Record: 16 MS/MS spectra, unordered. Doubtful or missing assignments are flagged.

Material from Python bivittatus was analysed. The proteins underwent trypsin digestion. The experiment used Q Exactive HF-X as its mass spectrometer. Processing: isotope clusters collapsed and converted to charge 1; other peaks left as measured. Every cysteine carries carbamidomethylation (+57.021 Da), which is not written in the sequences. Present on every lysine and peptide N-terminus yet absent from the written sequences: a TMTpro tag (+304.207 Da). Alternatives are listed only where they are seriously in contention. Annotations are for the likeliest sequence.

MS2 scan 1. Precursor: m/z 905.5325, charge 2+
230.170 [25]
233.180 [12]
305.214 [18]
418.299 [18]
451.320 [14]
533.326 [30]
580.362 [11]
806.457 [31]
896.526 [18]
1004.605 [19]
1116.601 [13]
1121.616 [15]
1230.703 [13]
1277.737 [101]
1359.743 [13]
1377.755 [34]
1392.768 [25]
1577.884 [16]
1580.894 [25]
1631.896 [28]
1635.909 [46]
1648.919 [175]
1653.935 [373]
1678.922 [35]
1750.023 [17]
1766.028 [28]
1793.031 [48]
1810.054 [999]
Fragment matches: 451.320 [y1 +K] | 580.362 [y2 +E] | 806.457 [y4 +PE] | 1277.737 [y8] | 1392.768 [y9 +D] | 418.299 [b1 +L] | 533.326 [b2 +D] | 1004.605 [b6] | 1230.703 [b8 +PE] | 1359.743 [b9 +E] | 896.526 [parent-H2O++] | 1810.054 [parent] | 305.214 [whole tag]
Sequences that fit:
* LDLTTRPEEK: 90%
Mods: only the fixed ones; Formula: C67[13C]14H138N16[15N]4O25; Matched intensity: 60%; Cleavages seen: 5 of 9; Order not shown by the fragments: L3-R6, P7-E8

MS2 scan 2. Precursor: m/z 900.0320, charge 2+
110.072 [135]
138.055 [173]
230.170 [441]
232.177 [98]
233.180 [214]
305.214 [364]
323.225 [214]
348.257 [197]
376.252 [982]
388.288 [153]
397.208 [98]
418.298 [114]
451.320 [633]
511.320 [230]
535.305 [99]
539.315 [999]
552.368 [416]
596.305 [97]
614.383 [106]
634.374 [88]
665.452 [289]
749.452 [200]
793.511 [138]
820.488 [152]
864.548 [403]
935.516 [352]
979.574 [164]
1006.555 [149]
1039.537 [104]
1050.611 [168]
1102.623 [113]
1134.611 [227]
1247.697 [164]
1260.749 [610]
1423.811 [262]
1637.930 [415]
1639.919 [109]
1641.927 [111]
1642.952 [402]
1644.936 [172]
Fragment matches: 451.320 [y1 +K] | 552.368 [y2 +T] | 665.452 [y3 +L] | 793.511 [y4 +Q] | 864.548 [y5 +A] | 979.574 [y6 +D] | 1050.611 [y7 +A] | 1260.749 [y9 +PL] | 1423.811 [y10 +Y] | 376.252 [b1 +A] | 539.315 [b2 +Y] | 749.452 [b4 +PL] | 820.488 [b5 +A] | 935.516 [b6 +D] | 1006.555 [b7 +A] | 1134.611 [b8 +Q] | 1247.697 [b9 +L] | 348.257 [a1] | 511.320 [a2] | 397.208 [internal PLAD] | 596.305 [internal PLADAQ] | 305.214 [whole tag]
Sequences that fit:
* AYPLADAQLTK: 99%
Mods: only the fixed ones; Formula: C70[13C]14H137N15[15N]4O23; Matched intensity: 69%; Cleavages seen: 9 of 10; Order not shown by the fragments: P3-L4

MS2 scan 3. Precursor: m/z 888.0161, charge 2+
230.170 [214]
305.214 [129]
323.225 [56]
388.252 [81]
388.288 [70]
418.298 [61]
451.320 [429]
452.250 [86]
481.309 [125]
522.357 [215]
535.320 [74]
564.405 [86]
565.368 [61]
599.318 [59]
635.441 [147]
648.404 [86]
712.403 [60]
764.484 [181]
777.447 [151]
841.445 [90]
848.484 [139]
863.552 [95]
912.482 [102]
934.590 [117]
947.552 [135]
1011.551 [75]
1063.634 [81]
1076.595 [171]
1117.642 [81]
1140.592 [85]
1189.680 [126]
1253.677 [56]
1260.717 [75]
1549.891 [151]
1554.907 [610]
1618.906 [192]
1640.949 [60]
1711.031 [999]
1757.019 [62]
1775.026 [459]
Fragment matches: 451.320 [y1 +K] | 522.357 [y2 +A] | 635.441 [y3 +L] | 764.484 [y4 +E] | 863.552 [y5 +V] | 934.590 [y6 +A] | 1063.634 [y7 +E] | 452.250 [b1 +M[+15.9949]] | 599.318 [b2 +F] | 712.403 [b3 +L] | 841.445 [b4 +E] | 912.482 [b5 +A] | 1011.551 [b6 +V] | 1140.592 [b7 +E] | 1253.677 [b8 +L] | 535.320 [b2-CH4SO] | 648.404 [b3-CH4SO] | 777.447 [b4-CH4SO] | 848.484 [b5-CH4SO] | 947.552 [b6-CH4SO] | 1076.595 [b7-CH4SO] | 1189.680 [b8-CH4SO] | 1260.717 [b9-CH4SO] | 1775.026 [parent] | 305.214 [whole tag]
Sequences that fit:
* M[+15.9949]FLEAVELAK: 99%
Mods: oxidation on M1; Formula: C69[13C]14H137N13[15N]4O22S; Matched intensity: 54%; Cleavages seen: 9 of 9; Order not shown by the fragments: none

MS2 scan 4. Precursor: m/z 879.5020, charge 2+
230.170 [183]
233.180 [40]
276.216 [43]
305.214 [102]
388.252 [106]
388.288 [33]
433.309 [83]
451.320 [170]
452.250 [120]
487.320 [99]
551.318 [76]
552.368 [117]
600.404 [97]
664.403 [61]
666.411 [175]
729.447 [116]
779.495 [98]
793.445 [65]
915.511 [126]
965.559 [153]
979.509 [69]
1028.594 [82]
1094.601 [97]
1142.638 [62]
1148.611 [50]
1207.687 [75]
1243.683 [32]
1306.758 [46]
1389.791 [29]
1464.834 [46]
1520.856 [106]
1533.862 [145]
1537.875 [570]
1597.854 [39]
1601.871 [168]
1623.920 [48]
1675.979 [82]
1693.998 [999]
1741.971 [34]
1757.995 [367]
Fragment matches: 451.320 [y1 +K] | 552.368 [y2 +T] | 666.411 [y3 +N] | 779.495 [y4 +I] | 965.559 [y6 +GE] | 1094.601 [y7 +E] | 1207.687 [y8 +L] | 1306.758 [y9 +V] | 452.250 [b1 +M[+15.9949]] | 551.318 [b2 +V] | 664.403 [b3 +L] | 793.445 [b4 +E] | 979.509 [b6 +GE] | 433.309 [y1-H2O] | 487.320 [b2-CH4SO] | 600.404 [b3-CH4SO] | 729.447 [b4-CH4SO] | 915.511 [b6-CH4SO] | 1028.594 [b7-CH4SO] | 1142.638 [b8-CH4SO] | 1243.683 [b9-CH4SO] | 1757.995 [parent] | 305.214 [whole tag]
Sequences that fit:
* M[+15.9949]VLEGEINTK: 99%
Mods: oxidation on M1; Formula: C64[13C]14H134N14[15N]4O24S; Matched intensity: 48%; Cleavages seen: 8 of 9; Order not shown by the fragments: G5-E6

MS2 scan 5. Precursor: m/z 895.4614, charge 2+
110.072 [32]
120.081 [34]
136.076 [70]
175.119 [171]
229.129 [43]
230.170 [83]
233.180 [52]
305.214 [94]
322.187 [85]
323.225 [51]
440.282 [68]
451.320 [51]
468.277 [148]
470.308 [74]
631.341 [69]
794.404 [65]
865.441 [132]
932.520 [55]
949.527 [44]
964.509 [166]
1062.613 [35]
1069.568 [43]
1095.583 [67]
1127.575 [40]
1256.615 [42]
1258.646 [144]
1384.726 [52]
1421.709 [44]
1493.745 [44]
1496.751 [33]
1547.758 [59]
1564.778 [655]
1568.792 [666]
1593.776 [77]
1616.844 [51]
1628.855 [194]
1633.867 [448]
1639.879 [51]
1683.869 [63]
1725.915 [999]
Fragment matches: 175.119 [y1 +R] | 468.277 [b1 +Y] | 631.341 [b2 +Y] | 794.404 [b3 +Y] | 865.441 [b4 +A] | 964.509 [b5 +V] | 1127.575 [b6 +Y] | 1256.615 [b7 +E] | 470.308 [y4-CH4SO] | 932.520 [y8-CH4SO] | 1095.583 [y9-CH4SO] | 1258.646 [y10-CH4SO] | 440.282 [a1] | 136.076 [Imm-Y] | 305.214 [whole tag]
Sequences that fit:
* YYYAVYEM[+15.9949]VLR: 99%
Mods: oxidation on M8; Formula: C79[13C]7H125N15[15N]2O22S; Matched intensity: 26%; Cleavages seen: 8 of 10; Order not shown by the fragments: M8-L10

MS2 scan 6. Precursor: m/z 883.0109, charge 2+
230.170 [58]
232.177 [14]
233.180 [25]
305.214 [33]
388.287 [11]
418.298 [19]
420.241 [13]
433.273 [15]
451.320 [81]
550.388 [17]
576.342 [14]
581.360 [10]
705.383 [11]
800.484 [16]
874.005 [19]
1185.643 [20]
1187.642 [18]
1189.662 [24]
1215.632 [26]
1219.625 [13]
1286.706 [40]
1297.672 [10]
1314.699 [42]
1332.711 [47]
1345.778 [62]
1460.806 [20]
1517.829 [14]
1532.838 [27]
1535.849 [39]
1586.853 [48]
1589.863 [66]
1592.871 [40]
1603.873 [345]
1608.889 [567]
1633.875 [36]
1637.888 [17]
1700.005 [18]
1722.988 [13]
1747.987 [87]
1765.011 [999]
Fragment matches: 451.320 [y1 +K] | 550.388 [y2 +V] | 800.484 [y4 +SY] | 1345.778 [y8] | 420.241 [b1 +D] | 576.342 [b2 +R] | 705.383 [b3 +E] | 1215.632 [b7] | 1314.699 [b8 +V] | 1297.672 [b8-NH3] | 1187.642 [a7] | 1286.706 [a8] | 874.005 [parent-H2O++] | 1765.011 [parent] | 305.214 [whole tag]
Sequences that fit:
* DRELFSYVK: 90%
Mods: only the fixed ones; Formula: C69[13C]14H131N15[15N]4O22; Matched intensity: 47%; Cleavages seen: 6 of 8; Order not shown by the fragments: L4-F5, S6-Y7

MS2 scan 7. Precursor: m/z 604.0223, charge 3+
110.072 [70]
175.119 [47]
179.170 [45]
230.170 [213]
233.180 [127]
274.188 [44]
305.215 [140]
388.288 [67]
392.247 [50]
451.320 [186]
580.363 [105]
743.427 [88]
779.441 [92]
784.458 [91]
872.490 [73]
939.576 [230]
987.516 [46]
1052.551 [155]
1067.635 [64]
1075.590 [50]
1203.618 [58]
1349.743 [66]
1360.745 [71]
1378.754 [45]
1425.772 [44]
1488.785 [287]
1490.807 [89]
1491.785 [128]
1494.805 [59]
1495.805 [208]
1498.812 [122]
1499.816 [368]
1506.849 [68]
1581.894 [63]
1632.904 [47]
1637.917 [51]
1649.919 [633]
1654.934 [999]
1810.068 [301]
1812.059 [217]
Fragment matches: 451.320 [y1 +K] | 580.363 [y2 +E] | 743.427 [y3 +Y] | 392.247 [b1 +S] | 939.576 [b3 +KD] | 1067.635 [b4 +Q] | 305.215 [whole tag]
Sequences that fit:
* SKDQYEK: 90%
Mods: only the fixed ones; Formula: C62[13C]21H135N13[15N]6O24; Matched intensity: 15%; Cleavages seen: 5 of 6; Order not shown by the fragments: K2-D3

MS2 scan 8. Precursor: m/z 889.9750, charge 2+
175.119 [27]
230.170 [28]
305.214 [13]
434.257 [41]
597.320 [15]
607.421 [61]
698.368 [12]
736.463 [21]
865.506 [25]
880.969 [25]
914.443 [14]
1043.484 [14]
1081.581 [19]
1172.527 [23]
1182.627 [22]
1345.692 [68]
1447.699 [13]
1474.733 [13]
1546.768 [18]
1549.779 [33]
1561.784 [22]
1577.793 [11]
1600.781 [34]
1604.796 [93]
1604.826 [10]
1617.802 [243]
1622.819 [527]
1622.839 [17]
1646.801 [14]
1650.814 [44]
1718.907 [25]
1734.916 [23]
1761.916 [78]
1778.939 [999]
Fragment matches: 175.119 [y1 +R] | 607.421 [y2 +K] | 736.463 [y3 +E] | 865.506 [y4 +E] | 1081.581 [y6 +SE] | 1182.627 [y7 +T] | 1345.692 [y8 +Y] | 434.257 [b1 +E] | 597.320 [b2 +Y] | 698.368 [b3 +T] | 914.443 [b5 +SE] | 1043.484 [b6 +E] | 1172.527 [b7 +E] | 1604.826 [b8 +K] | 880.969 [parent-H2O++] | 1778.939 [parent] | 305.214 [whole tag]
Sequences that fit:
* EYTSEEEKR: 90%
Mods: only the fixed ones; Formula: C64[13C]14H125N15[15N]4O27; Matched intensity: 53%; Cleavages seen: 7 of 8; Order not shown by the fragments: S4-E5

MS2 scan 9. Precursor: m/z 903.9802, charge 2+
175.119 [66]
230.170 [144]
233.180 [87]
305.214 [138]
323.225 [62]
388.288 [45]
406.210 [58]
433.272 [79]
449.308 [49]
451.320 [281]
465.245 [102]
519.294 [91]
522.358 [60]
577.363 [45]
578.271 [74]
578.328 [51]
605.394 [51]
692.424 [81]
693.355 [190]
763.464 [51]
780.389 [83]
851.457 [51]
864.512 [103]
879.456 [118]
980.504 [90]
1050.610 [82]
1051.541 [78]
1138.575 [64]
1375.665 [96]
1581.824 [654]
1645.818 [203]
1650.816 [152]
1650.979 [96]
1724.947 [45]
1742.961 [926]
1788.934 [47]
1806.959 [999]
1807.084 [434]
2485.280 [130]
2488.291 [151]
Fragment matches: 451.320 [y1 +K] | 522.358 [y2 +A] | 465.245 [b1 +C] | 578.328 [b2 +L] | 693.355 [b3 +D] | 780.389 [b4 +S] | 879.456 [b5 +V] | 980.504 [b6 +T] | 1051.541 [b7 +A] | 1138.575 [b8 +S] | 605.394 [y3-CH4SO] | 692.424 [y4-CH4SO] | 763.464 [y5-CH4SO] | 864.512 [y6-CH4SO] | 1050.610 [y8-CH4SO] | 851.457 [a5] | 1806.959 [parent] | 305.214 [whole tag]
Sequences that fit:
* CLDSVTASM[+15.9949]AK: 99%
Mods: oxidation on M9; Formula: C63[13C]14H133N15[15N]4O25S2; Matched intensity: 42%; Cleavages seen: 10 of 10; Order not shown by the fragments: none

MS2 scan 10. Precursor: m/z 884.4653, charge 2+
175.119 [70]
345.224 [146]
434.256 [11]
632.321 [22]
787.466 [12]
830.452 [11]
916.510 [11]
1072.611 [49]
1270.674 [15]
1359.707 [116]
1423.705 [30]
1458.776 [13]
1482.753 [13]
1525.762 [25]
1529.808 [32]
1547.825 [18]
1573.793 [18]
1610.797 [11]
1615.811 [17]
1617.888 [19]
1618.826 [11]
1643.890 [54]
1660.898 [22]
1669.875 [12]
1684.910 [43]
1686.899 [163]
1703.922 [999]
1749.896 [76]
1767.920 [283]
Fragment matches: 175.119 [y1 +R] | 345.224 [y3 +VA] | 787.466 [y7] | 916.510 [y8 +E] | 1072.611 [y9 +R] | 434.256 [b1 +E] | 1423.705 [b9] | 1270.674 [y11-CH4SO] | 632.321 [b3-CH4SO] | 1359.707 [b9-CH4SO] | 1458.776 [b10-CH4SO] | 1529.808 [b11-CH4SO] | 1767.920 [parent]
Sequences that fit:
* EM[+15.9949]DRETLLDVAR: 90%
Mods: oxidation on M2; Formula: C67[13C]7H127N19[15N]2O26S; Matched intensity: 35%; Cleavages seen: 6 of 11; Order not shown by the fragments: M2-D3, T6-D9, V10-A11

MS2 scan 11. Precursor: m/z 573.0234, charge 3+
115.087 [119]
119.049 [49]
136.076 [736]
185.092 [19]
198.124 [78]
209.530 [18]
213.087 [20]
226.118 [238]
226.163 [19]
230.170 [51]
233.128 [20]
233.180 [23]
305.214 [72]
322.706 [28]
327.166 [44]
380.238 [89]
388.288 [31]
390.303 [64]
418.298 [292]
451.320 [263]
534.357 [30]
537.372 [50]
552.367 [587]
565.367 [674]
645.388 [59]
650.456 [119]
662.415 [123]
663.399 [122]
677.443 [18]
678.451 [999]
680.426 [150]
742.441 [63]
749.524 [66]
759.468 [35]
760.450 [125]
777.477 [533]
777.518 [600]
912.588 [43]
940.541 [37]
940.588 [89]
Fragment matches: 451.320 [y1 +K] | 226.163 [y1++] | 552.367 [y2 +T] | 680.426 [y3 +Q] | 777.477 [y4 +P] | 940.541 [y5 +Y] | 418.298 [b1 +L] | 565.367 [b2 +F] | 678.451 [b3 +I] | 777.518 [b4 +V] | 940.588 [b5 +Y] | 534.357 [y2-H2O] | 662.415 [y3-H2O] | 663.399 [y3-NH3] | 759.468 [y4-H2O] | 760.450 [y4-NH3] | 380.238 [y4-H2O++] | 390.303 [a1] | 537.372 [a2] | 650.456 [a3] | 749.524 [a4] | 912.588 [a5] | 198.124 [internal PQ-CO] | 226.118 [internal PQ] | 327.166 [internal PQT] | 136.076 [Imm-Y] | 305.214 [whole tag]
Sequences that fit:
* LFIVYPQTK: 99%
Mods: only the fixed ones; Formula: C71[13C]14H135N13[15N]4O19; Matched intensity: 92%; Cleavages seen: 8 of 8; Order not shown by the fragments: none

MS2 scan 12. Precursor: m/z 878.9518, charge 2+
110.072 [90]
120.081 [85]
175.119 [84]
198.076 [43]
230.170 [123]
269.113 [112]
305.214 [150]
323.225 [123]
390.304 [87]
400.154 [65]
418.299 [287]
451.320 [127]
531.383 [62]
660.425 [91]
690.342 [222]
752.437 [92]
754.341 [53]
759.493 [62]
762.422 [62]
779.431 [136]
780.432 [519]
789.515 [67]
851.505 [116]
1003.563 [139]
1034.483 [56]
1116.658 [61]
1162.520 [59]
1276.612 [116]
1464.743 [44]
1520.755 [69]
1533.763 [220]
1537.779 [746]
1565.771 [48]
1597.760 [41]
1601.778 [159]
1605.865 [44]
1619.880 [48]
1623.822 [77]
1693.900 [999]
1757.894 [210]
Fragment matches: 175.119 [y1 +R] | 754.341 [y6] | 418.299 [b1 +L] | 531.383 [b2 +I] | 660.425 [b3 +E] | 759.493 [b4 +V] | 1003.563 [b6 +ED] | 690.342 [y6-CH4SO] | 1162.520 [y10-CH4SO] | 390.304 [a1] | 305.214 [whole tag]
Sequences that fit:
* LIEVEDMMLM[+15.9949]GR: 40%
* LIEVEDMM[+15.9949]LMGR: 25%
* LIEVEDM[+15.9949]MLMGR: 25%

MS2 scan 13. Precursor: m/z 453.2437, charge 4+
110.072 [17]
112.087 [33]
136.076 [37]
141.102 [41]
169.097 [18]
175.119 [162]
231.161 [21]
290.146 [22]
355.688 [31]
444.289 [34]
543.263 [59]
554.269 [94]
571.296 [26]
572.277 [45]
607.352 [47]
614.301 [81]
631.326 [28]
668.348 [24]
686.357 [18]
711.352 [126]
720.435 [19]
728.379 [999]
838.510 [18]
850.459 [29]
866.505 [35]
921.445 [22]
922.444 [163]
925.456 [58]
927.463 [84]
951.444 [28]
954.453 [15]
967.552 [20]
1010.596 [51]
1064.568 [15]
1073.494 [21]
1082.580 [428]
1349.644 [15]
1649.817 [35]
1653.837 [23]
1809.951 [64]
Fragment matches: 175.119 [y1 +R] | 290.146 [y2 +D] | 631.326 [y5 +ANR] | 728.379 [y6 +P] | 1073.494 [y9 +ETD] | 1349.644 [y11 +YI] | 231.161 [b1++ +R] | 866.505 [b4 +YIE] | 967.552 [b5 +T] | 1082.580 [b6 +D] | 543.263 [y4-NH3] | 614.301 [y5-NH3] | 711.352 [y6-NH3] | 355.688 [y6-H2O++] | 607.352 [b2-NH3] | 720.435 [b3-NH3] | 1064.568 [b6-H2O] | 838.510 [a4] | 1809.951 [parent] | 141.102 [internal PA-CO] | 169.097 [internal PA] | 554.269 [internal PANRD] | 112.087 [Imm-R-NH3] | 136.076 [Imm-Y]
Sequences that fit:
* RYIETDPANRDR: 99%
Mods: only the fixed ones; Formula: C70[13C]7H125N23[15N]2O25; Matched intensity: 78%; Cleavages seen: 8 of 11; Order not shown by the fragments: Y2-I3, A8-R10

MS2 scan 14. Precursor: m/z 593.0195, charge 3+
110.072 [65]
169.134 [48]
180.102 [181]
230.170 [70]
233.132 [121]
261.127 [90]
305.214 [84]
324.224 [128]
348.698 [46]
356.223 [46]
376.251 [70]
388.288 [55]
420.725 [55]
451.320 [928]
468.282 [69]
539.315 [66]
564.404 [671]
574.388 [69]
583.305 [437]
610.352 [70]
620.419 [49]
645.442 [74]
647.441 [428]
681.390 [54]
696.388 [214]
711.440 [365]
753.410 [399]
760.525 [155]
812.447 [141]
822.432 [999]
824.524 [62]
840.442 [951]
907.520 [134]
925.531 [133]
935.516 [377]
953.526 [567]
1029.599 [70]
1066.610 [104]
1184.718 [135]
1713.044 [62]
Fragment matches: 451.320 [y1 +K] | 564.404 [y2 +L] | 711.440 [y3 +M[+15.9949]] | 356.223 [y3++] | 824.524 [y4 +I] | 468.282 [b1 +Y] | 583.305 [b2 +D] | 696.388 [b3 +L] | 753.410 [b4 +G] | 840.442 [b5 +S] | 953.526 [b6 +L] | 1066.610 [b7 +I] | 647.441 [y3-CH4SO] | 324.224 [y3-CH4SO++] | 760.525 [y4-CH4SO] | 822.432 [b5-H2O] | 935.516 [b6-H2O] | 812.447 [a5] | 925.531 [a6] | 233.132 [internal IM[+15.9949]-CO] | 261.127 [internal IM[+15.9949]] | 305.214 [whole tag]
Sequences that fit:
* YDLGSLIM[+15.9949]LK: 99%
Mods: oxidation on M8; Formula: C69[13C]14H139N13[15N]4O22S; Matched intensity: 84%; Cleavages seen: 9 of 9; Order not shown by the fragments: none

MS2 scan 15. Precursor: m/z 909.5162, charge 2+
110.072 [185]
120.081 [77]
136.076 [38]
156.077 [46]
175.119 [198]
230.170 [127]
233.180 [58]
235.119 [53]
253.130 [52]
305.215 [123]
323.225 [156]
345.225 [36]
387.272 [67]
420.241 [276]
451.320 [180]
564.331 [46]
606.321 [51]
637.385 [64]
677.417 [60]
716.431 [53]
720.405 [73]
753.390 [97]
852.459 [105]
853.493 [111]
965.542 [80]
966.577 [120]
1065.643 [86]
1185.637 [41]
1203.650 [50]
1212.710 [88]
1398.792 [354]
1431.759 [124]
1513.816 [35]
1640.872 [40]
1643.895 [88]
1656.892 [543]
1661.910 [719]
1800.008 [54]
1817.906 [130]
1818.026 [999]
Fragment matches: 175.119 [y1 +R] | 387.272 [y3 +LV] | 716.431 [y6 +TVE] | 853.493 [y7 +H] | 966.577 [y8 +L] | 1065.643 [y9 +V] | 1212.710 [y10 +F] | 1398.792 [y11 +W] | 420.241 [b1 +D] | 606.321 [b2 +W] | 753.390 [b3 +F] | 852.459 [b4 +V] | 965.542 [b5 +L] | 1203.650 [b7 +HT] | 1431.759 [b9 +VE] | 1185.637 [b7-H2O] | 1818.026 [parent] | 110.072 [Imm-H] | 120.081 [Imm-F] | 305.215 [whole tag]
Sequences that fit:
* DWFVLHTVELVR: 99%
Mods: only the fixed ones; Formula: C80[13C]7H133N19[15N]2O21; Matched intensity: 56%; Cleavages seen: 9 of 11; Order not shown by the fragments: V8-E9, L10-V11

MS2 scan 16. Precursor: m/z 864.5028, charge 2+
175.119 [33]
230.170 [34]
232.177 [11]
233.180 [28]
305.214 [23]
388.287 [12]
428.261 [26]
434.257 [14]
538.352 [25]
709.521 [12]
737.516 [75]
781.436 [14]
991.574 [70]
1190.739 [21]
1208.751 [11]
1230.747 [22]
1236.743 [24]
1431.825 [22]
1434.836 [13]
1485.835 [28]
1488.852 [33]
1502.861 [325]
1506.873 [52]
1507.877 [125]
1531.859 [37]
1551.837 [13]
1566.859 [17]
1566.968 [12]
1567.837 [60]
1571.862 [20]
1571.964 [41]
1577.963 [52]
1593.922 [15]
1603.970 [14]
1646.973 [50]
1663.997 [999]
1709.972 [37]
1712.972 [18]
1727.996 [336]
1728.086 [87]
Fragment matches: 175.119 [y1 +R] | 434.257 [b1 +E] | 1236.743 [b5] | 428.261 [y4-CH4SO] | 1230.747 [y8-CH4SO] | 1208.751 [a5] | 1727.996 [parent] | 305.214 [whole tag]
Sequences that fit:
* EKLQEM[+15.9949]GLR: 90%
Mods: oxidation on M6; Formula: C62[13C]14H132N16[15N]4O22S; Matched intensity: 17%; Cleavages seen: 3 of 8; Order not shown by the fragments: K2-E5, M6-L8